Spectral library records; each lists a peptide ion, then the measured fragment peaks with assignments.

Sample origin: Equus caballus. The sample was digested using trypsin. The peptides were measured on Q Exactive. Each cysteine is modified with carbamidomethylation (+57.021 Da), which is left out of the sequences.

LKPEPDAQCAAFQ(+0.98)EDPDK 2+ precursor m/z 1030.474
- {120.081, 44} immonium F
- {126.055, 67}
- {129.103, 999} y1-H2O
- {130.087, 42} y1-NH3
- {138.055, 135}
- {147.113, 205} y1
- {168.066, 112}
- {185.092, 64} internal-PD-CO
- {199.108, 258} internal-PE-CO
- {204.087, 111}
- {213.087, 261} internal-PD
- {227.103, 326} internal-PE
- {242.186, 69} b2
- {262.140, 145} y2
- {284.125, 143} internal-PDA
- {359.193, 702} y3
- {383.194, 242}
- {412.183, 152} internal-PDAQ
- {450.447, 56}
- {474.221, 133} y4
- {603.263, 112} y5
- {714.289, 91} y6-H2O
- {796.834, 273} y14++
- {879.378, 94} y7
- {909.881, 103} y16++
- {950.419, 125} y8
- {1021.456, 148} y9
- {1181.482, 152} y10
- {1234.467, 90}
- {1380.584, 69} y12
- {1592.662, 202} y14
Posterior probability: 0.95

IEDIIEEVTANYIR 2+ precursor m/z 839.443
- {110.072, 256}
- {120.081, 309}
- {129.103, 322}
- {136.076, 326} immonium Y
- {143.118, 272}
- {201.124, 312} internal-VT
- {215.139, 369} a2
- {243.118, 285}
- {243.134, 470} b2
- {358.162, 999} b3
- {451.726, 261}
- {471.247, 271} b4
- {737.395, 263} y6
- {836.464, 266} y7
- {965.503, 386} y8
- {1094.550, 529} y9
- {1207.630, 350} y10
Posterior probability: 0.99

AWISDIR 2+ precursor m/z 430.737
- {101.072, 32}
- {110.072, 43}
- {112.087, 22} immonium R-NH3
- {117.103, 53}
- {120.081, 166}
- {129.103, 254}
- {130.066, 57}
- {130.087, 85}
- {132.081, 304}
- {136.076, 114}
- {141.103, 40}
- {143.118, 31}
- {147.113, 117}
- {148.076, 62}
- {156.113, 33}
- {158.084, 44}
- {158.093, 64} y1-NH3
- {159.092, 151} immonium W
- {169.076, 24}
- {170.060, 61}
- {170.097, 39}
- {171.113, 96}
- {173.129, 36} internal-IS-CO
- {175.108, 20}
- {175.119, 258} y1
- {183.113, 22} internal-IS-H2O
- {183.150, 27}
- {185.108, 31}
- {185.166, 27}
- {187.087, 585}
- {193.098, 115}
- {201.124, 99} internal-IS
- {204.135, 23}
- {205.119, 50}
- {208.954, 34}
- {211.108, 27}
- {213.103, 29}
- {216.135, 20}
- {229.119, 38} internal-DI
- {230.129, 370} a2
- {234.145, 65}
- {240.135, 24}
- {258.124, 281} b2
- {258.144, 27}
- {269.165, 44}
- {270.182, 38}
- {271.177, 71} y2-NH3
- {272.176, 62}
- {288.204, 999} y2
- {294.182, 48}
- {298.140, 30} internal-ISD-H2O
- {316.151, 45} internal-ISD
- {341.667, 40}
- {357.214, 29}
- {361.027, 21}
- {375.225, 269}
- {377.659, 31}
- {399.181, 40}
- {403.231, 34} y3
- {435.172, 53}
- {468.178, 24}
- {490.263, 158} y4
- {585.338, 27} y5-H2O
- {603.347, 382} y5
Posterior probability: 0.98